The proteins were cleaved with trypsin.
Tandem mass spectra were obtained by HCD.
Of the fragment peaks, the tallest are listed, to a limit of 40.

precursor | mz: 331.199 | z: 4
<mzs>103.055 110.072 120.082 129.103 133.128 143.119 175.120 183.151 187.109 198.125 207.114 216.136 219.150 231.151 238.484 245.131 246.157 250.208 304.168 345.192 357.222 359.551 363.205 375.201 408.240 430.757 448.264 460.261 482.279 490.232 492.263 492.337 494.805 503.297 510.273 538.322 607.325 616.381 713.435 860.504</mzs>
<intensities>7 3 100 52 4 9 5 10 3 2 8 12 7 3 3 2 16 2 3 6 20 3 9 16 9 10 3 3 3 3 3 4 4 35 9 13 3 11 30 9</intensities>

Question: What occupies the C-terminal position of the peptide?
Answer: R (arginine).

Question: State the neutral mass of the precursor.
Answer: 1320.767 Da, found by subtracting 1.00728 from the m/z and multiplying the difference by 4.

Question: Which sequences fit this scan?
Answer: VFSKFPIKEAR
Certainty: 99%

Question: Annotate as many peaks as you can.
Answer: 120.082 [F immonium], 175.120 [y1], 198.125 [internal SK-H2O], 216.136 [internal SK], 219.150 [a2], 238.484 [y6^3], 245.131 [internal FP], 246.157 [y2], 345.192 [b6-NH3^2], 357.222 [y6^2], 363.205 [internal FSK], 375.201 [y3], 408.240 [y10^3], 430.757 [y7^2], 460.261 [internal SKFP], 494.805 [y8^2], 503.297 [y4], 510.273 [internal FSKF], 538.322 [y9^2], 616.381 [y5], 713.435 [y6], 860.504 [y7]